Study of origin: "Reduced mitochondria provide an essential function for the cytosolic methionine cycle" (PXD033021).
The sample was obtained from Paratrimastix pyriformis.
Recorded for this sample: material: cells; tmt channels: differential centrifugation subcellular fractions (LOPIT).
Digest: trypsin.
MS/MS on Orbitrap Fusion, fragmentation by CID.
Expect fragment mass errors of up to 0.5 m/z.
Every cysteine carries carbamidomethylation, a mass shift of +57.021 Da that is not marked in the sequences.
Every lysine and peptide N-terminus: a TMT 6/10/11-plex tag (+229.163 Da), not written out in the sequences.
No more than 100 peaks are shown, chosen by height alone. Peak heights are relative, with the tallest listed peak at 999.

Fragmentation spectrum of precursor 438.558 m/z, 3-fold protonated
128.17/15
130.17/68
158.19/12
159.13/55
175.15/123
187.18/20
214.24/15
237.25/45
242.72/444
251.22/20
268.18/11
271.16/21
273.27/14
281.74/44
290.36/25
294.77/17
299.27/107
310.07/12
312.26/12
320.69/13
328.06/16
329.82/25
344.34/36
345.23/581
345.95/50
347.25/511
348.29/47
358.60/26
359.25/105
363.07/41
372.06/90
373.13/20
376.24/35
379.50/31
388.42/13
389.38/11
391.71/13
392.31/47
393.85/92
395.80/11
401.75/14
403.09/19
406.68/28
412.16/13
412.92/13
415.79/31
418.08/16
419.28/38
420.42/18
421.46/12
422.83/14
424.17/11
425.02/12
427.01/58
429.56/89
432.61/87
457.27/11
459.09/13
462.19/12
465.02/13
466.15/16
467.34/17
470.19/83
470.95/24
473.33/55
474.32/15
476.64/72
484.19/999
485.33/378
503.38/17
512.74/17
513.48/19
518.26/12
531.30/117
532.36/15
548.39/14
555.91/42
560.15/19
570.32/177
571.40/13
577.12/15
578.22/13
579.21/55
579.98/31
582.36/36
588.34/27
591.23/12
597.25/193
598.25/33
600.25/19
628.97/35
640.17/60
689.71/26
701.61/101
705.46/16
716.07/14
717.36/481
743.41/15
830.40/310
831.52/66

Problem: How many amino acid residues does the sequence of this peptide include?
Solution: It has 8 residues.

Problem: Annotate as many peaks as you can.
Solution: 175.15 [y1 +R] | 347.25 [y3 +GD] | 242.72 [y4++ +H] | 597.25 [y5 +L] | 299.27 [y5++] | 392.31 [y6++ +W] | 345.23 [b1 +D] | 531.30 [b2 +W] | 717.36 [b3 +W] | 359.25 [b3++] | 830.40 [b4 +L] | 415.79 [b4++] | 570.32 [b7++ +HGD] | 484.19 [y4 or b5++] | 432.61 [p-H2O+++] | 159.13 [imm W] | 532.36 [b2 13C] | 598.25 [y5 13C] | 831.52 [b4 13C]

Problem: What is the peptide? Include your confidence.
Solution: DWWLHGDR
Confidence in the match: 99%

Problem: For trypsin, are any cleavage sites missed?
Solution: Zero missed sites.